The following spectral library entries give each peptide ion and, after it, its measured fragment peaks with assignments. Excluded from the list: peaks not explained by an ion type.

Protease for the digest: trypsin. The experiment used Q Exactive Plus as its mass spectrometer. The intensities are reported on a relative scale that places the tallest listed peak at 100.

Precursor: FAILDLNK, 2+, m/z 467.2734
84.081 = 7% immonium K-NH3
86.097 = 70% immonium L/I
120.081 = 100% immonium F
129.102 = 14% y1-H2O+
130.086 = 3% y1-NH3+
147.113 = 8% y1+
157.133 = 10% internal-AI-CO
185.128 = 4% internal-AI
191.118 = 44% a2+
199.181 = 6% internal-IL-CO
201.123 = 4% internal-LD-CO
219.112 = 35% b2+
227.174 = 3% internal-IL
228.134 = 3% internal-LN
229.117 = 4% internal-LD
244.129 = 3% y2-NH3+
261.155 = 14% y2+
332.197 = 5% b3+
342.203 = 9% internal-ILD
343.161 = 2% internal-DLN
374.239 = 11% y3+
413.241 = 3% internal-AILD
456.244 = 1% internal-LDLN
489.265 = 18% y4+
602.350 = 28% y5+
715.433 = 29% y6+
786.473 = 12% y7+
Est. probability: 0.99